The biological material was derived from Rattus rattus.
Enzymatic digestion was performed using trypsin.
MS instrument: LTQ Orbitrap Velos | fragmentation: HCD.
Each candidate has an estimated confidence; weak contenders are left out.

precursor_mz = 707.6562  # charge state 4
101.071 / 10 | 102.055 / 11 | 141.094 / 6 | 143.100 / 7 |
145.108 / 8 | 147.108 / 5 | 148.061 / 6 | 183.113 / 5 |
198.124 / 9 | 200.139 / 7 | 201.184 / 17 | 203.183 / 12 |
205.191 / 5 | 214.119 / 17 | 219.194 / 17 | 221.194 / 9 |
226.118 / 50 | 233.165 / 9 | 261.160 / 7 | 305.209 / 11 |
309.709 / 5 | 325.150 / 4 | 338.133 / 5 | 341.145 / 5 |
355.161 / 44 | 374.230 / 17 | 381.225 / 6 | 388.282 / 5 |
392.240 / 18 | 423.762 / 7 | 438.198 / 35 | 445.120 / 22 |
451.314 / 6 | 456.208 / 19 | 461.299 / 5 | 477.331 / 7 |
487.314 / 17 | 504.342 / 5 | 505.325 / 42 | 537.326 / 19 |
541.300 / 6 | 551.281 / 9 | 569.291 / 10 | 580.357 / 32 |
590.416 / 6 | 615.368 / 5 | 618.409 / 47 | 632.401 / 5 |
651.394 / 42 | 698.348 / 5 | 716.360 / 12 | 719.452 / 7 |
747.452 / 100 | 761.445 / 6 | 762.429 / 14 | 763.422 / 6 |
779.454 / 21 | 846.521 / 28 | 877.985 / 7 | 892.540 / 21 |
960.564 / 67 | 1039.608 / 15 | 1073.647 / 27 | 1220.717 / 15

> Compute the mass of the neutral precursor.
The expression (m/z − 1.00728) × 4 evaluates to 2826.596 Da.

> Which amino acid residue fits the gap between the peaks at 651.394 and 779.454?
Between the peaks lies a gap of 128.060, matching glutamine (Q), for which the residue mass is 128.059.

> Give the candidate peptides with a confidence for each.
#1 [iTRAQ8plex]-SLLEVNLFPQETLFLQAK[iTRAQ8plex]E	very strong

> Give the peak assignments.
148.06 -> y1, 580.36 -> y2, 651.39 -> y3, 779.45 -> y4, 892.54 -> y5, 1039.61 -> y6, 877.99 -> y12++, 392.24 -> b1, 505.33 -> b2, 618.41 -> b3, 747.45 -> b4, 846.52 -> b5, 960.56 -> b6, 1073.65 -> b7, 1220.72 -> b8, 761.45 -> y4-H2O, 762.43 -> y4-NH3, 381.23 -> y4-H2O++, 487.31 -> b2-H2O, 477.33 -> a2, 590.42 -> a3, 719.45 -> a4, 198.12 -> internal PQ-CO, 214.12 -> internal VN, 226.12 -> internal PQ, 233.17 -> internal LF-CO, 261.16 -> internal LF, 355.16 -> internal PQE, 456.21 -> internal PQET, 504.34 -> internal AK[iTRAQ8plex], 569.29 -> internal PQETL, 632.40 -> internal QAK[iTRAQ8plex], 716.36 -> internal PQETLF, 101.07 -> imm(Q), 102.06 -> imm(E), 305.21 -> intact tag, 763.42 -> y4-NH3 iso1

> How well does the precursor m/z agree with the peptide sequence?
The m/z should be 707.6571 in theory, so the error is -1.3 ppm.

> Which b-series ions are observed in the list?
b1, b2, b3, b4, b5, b6, b7 and b8.

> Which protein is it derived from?
FAS-associated factor 1 (Faf1, A6JYZ8, Rattus norvegicus), residues 631 to 649.

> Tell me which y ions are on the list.
y1, y2, y3, y4, y5, y6 and y12.